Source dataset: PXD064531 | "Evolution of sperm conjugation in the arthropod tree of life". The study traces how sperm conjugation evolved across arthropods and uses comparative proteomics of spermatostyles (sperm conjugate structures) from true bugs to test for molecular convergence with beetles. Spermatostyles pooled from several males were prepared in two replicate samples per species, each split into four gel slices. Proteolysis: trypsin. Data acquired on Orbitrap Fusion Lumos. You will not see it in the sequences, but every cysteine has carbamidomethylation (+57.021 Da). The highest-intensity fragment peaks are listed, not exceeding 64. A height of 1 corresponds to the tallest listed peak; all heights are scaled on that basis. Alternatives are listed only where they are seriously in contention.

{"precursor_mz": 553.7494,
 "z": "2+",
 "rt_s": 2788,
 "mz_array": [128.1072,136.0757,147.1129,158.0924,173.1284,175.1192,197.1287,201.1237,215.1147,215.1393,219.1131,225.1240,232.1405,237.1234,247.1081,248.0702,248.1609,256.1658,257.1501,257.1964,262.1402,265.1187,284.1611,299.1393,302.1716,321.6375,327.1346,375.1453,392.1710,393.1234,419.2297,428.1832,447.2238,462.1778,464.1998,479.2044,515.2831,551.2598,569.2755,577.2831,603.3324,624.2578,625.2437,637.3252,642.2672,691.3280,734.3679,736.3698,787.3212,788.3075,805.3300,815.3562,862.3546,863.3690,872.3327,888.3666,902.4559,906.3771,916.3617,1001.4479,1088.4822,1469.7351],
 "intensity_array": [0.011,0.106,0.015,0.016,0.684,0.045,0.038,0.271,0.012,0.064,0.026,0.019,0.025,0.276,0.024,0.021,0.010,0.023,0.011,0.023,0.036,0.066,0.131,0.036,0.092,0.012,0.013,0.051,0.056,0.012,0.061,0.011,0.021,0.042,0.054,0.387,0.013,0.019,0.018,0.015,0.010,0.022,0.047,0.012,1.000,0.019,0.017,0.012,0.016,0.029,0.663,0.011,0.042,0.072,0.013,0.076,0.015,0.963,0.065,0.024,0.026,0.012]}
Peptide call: SLTYYSCGR
Reliability: very high
Lower-ranked matches: none
Modified residues: only the fixed ones
Calculated monoisotopic mass: 1105.4862 Da
Explained intensity: 88%
Bonds covered: 7 of 8
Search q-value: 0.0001
Marked peaks: y5 = 642.2672 | y7 = 906.3771 | a2 = 173.1284 | y6 = 805.3300 | y4 = 479.2044 | internal TY-CO = 237.1234 | b2 = 201.1237 | b3-H2O = 284.1611 | Imm-Y = 136.0757 | b3 = 302.1716 | y7-H2O = 888.3666 | internal TY = 265.1187 | internal LT = 215.1393 | y3 = 392.1710 | y3-NH3 = 375.1453 | y5-NH3 = 625.2437 | y1 = 175.1192 | y4-NH3 = 462.1778 | internal LT-H2O = 197.1287 | internal YY-CO = 299.1393 | y6-NH3 = 788.3075 | y2 = 232.1405 | internal TY-H2O = 247.1081 | y8-H2O = 1001.4479 | y5-H2O = 624.2578 | internal SC = 248.0702 | b4-H2O = 447.2238 | y6-H2O = 787.3212 | y1-NH3 = 158.0924 | internal YY = 327.1346 | y2-NH3 = 215.1147 | y5++ = 321.6375 | internal TYY = 428.1832